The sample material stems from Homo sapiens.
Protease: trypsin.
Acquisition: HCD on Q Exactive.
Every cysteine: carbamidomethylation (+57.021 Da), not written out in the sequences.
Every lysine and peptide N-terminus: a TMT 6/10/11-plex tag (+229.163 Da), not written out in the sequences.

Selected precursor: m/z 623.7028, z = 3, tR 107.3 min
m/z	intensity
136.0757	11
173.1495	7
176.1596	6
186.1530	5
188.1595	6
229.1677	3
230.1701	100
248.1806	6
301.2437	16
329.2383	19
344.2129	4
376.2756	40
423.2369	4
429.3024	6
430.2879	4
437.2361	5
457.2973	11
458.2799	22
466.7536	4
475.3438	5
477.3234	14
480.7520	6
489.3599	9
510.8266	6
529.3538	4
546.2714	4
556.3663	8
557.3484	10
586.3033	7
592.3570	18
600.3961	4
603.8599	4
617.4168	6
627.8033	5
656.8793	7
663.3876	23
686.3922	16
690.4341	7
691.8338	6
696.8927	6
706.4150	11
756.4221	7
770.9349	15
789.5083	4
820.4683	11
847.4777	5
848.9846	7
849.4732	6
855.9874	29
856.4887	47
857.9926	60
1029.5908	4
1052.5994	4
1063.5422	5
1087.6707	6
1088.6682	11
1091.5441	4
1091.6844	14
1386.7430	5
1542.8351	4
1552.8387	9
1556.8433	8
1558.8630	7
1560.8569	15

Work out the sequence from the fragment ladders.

Converting the precursor at m/z 623.7028 (3+) to neutral mass gives 1868.087 Da.

Beginning at water plus a proton (19.018), read the y ions from the C-terminus:
y1 376.2756: +357.2578 = K(+229.16)
y2 477.3234: +101.0478 = T
y ion 663.3876: +186.0642 = a gap consistent with W, or A + D, or E + G
From the final y ion to the full peptide (MH+): 1205.71 = a gap, left open

Reading the b ions from the N-terminus, with a proton (1.007) as the start:
b1 329.2383: +328.2310 = V with the terminal +229.16
b2 458.2799: +129.0416 = a mass that would fit E
b3 557.3484: +99.0685 = V
b4 686.3922: +129.0438 = E

Given the precursor mass, the b ion at 686.3922 and the y ion at 663.3876 break bonds that are 520.32 apart: a gap consistent with K(+229.16) + Y

Sequence with mass gaps: V[129.0416 Da]VE[520.32 Da][186.0642 Da]TK.

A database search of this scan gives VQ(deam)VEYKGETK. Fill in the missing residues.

129.0416 Da is Q(deam), whose residues add up to 129.043.
520.32 Da is YK(tmt), whose residues add up to 520.321.
186.0642 Da is GE, whose residues add up to 186.064.
The whole peptide comes to 1868.086 Da, against 1868.087 measured.

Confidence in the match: 99%
Assigned peaks: y1 376.2756 | y2 477.3234 | y4 663.3876 | y5^2 510.8266 | y6^2 592.3570 | y7^2 656.8793 | y8^2 706.4150 | y9^2 770.9349 | b1 329.2383 | b2 458.2799 | b3 557.3484 | b4 686.3922 | b6^2 603.8599 | b8^2 696.8927 | a1 301.2437 | a2 430.2879 | a3 529.3538 | imm(Y) 136.0757 | intact tag 230.1701